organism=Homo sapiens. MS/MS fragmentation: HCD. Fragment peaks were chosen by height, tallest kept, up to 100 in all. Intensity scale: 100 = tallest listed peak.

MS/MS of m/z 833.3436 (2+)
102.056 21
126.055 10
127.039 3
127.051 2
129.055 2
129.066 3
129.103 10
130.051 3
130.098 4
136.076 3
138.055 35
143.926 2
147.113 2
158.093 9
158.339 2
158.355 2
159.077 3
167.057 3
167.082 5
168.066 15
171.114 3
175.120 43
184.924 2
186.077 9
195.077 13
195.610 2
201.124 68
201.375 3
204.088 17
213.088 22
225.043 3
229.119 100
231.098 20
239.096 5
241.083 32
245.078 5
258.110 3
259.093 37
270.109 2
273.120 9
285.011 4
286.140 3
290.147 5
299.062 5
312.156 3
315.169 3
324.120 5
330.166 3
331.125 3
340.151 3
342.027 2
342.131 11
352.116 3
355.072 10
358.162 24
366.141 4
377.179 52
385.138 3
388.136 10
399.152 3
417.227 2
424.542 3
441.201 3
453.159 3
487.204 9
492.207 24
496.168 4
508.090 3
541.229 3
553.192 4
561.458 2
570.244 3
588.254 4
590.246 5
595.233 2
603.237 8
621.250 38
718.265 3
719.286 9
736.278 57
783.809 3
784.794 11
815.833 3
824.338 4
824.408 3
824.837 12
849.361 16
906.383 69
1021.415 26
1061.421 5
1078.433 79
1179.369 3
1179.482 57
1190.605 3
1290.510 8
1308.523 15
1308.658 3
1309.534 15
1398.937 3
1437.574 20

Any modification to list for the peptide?
Modifications to report: none.

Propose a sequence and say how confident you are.
VEEETGDGLDEDSDR 0.99

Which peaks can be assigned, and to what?
229.119 (b2+); 1078.433 (y10+); 906.383 (y8+); 201.124 (a2+); 1179.482 (y11+); 736.278 (y6+); 377.179 (y3+); 175.120 (y1+); 621.250 (y5+); 259.093 (int. EE); 241.083 (int. EE-H2O); 1021.415 (y9+); 492.207 (y4+); 358.162 (b3+); 213.088 (int. ET-H2O); 102.056 (imm. E); 1437.574 (y13+); 231.098 (int. ET); 849.361 (y7+); 1309.534 (y12+ 13C); 1308.523 (y12+); 824.837 (parent-NH3++); 388.136 (int. EEE); 158.093 (y1-NH3+); 719.286 (y13++); 487.204 (b4+); 273.120 (y2-NH3+); 603.237 (y5-H2O+); 1290.510 (y12-H2O+); 245.078 (int. DE); 290.147 (y2+); 590.246 (y11++); 824.338 (parent-H2O++); 588.254 (b5+); 340.151 (b3-H2O+); 331.125 (int. TGDG); 330.166 (a3+); 159.077 (int. TG); 718.265 (y6-H2O+); 783.809 (y14++); 286.140 (int. DGL); 570.244 (b5-H2O+); 171.114 (int. GL)